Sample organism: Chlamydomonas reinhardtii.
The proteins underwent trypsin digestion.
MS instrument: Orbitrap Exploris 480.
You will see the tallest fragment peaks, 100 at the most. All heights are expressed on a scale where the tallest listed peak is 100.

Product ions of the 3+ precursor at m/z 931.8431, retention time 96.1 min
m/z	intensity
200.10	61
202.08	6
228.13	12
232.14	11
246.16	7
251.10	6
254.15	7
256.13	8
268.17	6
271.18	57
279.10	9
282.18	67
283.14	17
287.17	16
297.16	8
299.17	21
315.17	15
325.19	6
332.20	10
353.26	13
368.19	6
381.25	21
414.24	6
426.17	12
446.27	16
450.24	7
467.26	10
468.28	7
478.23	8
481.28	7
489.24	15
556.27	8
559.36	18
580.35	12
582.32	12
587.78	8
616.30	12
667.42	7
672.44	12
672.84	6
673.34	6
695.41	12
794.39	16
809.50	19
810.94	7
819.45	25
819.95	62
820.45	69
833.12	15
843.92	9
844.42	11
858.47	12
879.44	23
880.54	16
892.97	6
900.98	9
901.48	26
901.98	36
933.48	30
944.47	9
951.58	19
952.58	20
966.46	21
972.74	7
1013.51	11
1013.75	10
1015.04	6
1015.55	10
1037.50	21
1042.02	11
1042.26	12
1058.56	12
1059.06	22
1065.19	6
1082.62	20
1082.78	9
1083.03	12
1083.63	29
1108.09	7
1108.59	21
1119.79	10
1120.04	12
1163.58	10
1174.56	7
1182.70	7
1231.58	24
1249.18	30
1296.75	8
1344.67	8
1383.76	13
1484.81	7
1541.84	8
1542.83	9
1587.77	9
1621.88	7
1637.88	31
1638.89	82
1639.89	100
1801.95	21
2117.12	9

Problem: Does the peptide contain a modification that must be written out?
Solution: Modifications to report: none.

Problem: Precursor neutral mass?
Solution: Evaluating 3 × (m/z − 1.00728) gives 2792.507 Da.

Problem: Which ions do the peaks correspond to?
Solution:
y2	246.16
y4	446.27
y5	559.36
y6	672.44
y7	809.50
y8	880.54
y9	951.58
y10	1082.62
y16	1637.88
y16++	819.45
y17++	900.98
b3	200.10
b4	299.17
b6	467.26
b7	580.35
y5-H2O++	271.18
SGG internal	202.08
AGV internal	228.13
GVP internal	254.15
PGT internal	256.13
VPA internal	268.17
PAI internal	282.18
SGGI internal	315.17
AGVP internal	325.19
VPAI internal	381.25
PAIVS internal	468.28
PGTSNV internal	556.27
y9 13C	952.58

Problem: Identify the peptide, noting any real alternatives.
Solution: AAGVPAIVSGGIYPGTSNVMAAHIISIAR
Conf.: 99%

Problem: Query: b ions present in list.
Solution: b3, b4, b6 and b7.

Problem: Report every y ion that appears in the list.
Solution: y2, y4, y5, y6, y7, y8, y9, y10, y16 and y17.

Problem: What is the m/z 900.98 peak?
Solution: Identity of m/z 900.98: y17++ - the last 17 residues (YPGTSNVMAAHIISIAR), charge 2+.

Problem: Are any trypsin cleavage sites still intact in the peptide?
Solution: There are none.